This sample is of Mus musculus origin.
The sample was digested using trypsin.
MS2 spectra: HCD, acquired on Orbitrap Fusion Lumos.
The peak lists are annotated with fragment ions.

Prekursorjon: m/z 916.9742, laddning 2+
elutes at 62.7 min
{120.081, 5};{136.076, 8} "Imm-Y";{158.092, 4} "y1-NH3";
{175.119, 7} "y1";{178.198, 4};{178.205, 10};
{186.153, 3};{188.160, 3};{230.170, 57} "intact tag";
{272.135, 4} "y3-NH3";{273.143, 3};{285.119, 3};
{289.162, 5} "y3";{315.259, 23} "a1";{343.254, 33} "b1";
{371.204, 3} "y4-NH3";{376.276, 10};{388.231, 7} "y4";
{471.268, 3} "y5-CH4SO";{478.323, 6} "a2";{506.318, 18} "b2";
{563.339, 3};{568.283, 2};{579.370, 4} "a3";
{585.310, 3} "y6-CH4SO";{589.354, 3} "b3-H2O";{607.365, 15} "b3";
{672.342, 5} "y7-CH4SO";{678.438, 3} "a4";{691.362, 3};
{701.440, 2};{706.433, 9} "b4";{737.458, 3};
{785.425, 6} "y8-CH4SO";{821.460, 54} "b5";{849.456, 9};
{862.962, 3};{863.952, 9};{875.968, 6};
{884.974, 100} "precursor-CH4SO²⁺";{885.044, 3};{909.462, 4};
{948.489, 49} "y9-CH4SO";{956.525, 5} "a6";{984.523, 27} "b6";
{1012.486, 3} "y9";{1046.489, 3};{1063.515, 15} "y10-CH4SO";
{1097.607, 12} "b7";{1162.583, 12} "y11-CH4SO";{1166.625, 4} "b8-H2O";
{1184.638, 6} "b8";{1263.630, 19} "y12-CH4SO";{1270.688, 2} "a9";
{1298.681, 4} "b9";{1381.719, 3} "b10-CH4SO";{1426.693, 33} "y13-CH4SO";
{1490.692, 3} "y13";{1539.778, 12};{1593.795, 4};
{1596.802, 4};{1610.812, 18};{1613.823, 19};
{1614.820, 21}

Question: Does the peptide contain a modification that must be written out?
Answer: Yes, it carries a TMT 6/10/11-plex tag on the N-terminus and oxidation on M10.

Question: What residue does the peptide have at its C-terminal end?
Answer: Residue: arginine (R).

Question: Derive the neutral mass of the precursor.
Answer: The m/z less the proton mass (1.00728), all multiplied by 2, is 1831.934 Da.

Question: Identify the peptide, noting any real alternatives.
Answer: (tmt)-LYTVDYLSNM(ox)VGGR (0.99)

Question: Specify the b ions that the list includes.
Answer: b1, b2, b3, b4, b5, b6, b7, b8 and b9.